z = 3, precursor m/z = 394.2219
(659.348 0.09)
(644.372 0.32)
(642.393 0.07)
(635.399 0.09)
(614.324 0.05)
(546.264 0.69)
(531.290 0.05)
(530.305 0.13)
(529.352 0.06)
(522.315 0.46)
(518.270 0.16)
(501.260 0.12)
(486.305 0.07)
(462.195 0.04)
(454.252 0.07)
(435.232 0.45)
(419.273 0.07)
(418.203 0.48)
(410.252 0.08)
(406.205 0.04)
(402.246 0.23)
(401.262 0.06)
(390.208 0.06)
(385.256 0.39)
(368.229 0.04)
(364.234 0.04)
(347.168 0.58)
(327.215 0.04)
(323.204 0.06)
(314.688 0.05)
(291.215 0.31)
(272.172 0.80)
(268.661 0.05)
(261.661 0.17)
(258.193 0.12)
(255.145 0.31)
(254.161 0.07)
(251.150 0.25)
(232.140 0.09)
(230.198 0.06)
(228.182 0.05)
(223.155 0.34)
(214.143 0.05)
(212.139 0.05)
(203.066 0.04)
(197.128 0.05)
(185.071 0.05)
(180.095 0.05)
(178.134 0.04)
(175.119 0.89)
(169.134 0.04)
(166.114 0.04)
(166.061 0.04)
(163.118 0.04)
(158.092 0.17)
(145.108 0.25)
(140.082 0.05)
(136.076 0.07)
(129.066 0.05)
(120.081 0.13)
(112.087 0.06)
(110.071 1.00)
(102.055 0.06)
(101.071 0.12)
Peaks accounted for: Imm-Q 101.071, Imm-H 110.071, Imm-R-17 112.087, tag ion 145.108, y1-17 158.092, y1 175.119, internal-IH-28 223.155, b1 232.140, internal-IH 251.150, y2-18 254.161, y2-17 255.145, y4^2 261.661, y2 272.172, b2 347.168, internal-IHI 364.234, y3-17 368.229, y3 385.256, a3 390.208, b3 418.203, a4 518.270, y4 522.315, b4 546.264, y5 635.399, b5 659.348
Interpretation: [iTRAQ4plex]-SDAQIHIPR, probability 0.99
Explained intensity: 68%; Bond coverage: 8 of 8; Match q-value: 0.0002; Organism: Mus musculus

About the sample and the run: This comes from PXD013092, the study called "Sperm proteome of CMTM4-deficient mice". The sample is from Mus musculus. Sample conditions: material: sperm; itraq mix: Cmtm4 knockout and wild type. The peptides result from digestion with trypsin. Instrument of acquisition: Q Exactive.